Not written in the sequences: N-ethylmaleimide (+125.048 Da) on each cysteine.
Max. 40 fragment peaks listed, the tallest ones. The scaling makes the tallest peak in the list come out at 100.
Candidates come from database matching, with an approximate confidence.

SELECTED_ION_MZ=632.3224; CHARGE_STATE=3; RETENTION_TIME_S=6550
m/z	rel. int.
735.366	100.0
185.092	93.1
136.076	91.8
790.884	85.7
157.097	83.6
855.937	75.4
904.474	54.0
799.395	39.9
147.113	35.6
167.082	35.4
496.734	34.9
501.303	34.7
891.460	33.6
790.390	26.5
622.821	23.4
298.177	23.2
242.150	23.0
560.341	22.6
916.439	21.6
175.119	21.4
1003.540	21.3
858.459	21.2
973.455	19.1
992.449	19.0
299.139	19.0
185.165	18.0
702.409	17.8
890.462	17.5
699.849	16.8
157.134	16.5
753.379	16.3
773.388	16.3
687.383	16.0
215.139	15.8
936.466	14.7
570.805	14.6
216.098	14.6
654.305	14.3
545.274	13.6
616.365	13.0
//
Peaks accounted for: y1 at 147.113, a2 at 157.097, b2-H2O at 167.082, b2 at 185.092, internal LQ at 242.150, b3 at 298.177, y6 at 560.341, y12++ at 570.805, y14++ at 699.849, y8 at 702.409, y15++ at 735.366, y16-H2O++ at 790.390, y16-NH3++ at 790.884, y16++ at 799.395, y17++ at 855.937, y18++ at 891.460, y10 at 904.474, y11 at 1003.540
Sequence: [+42.0106]-AALQAEEHVSDAAGATALK, moderate
Precursor neutral mass: 1893.945 Da

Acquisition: Material from Drosophila melanogaster was analysed. The proteins underwent trypsin digestion. How were the spectra acquired? On Q Exactive Plus, using HCD.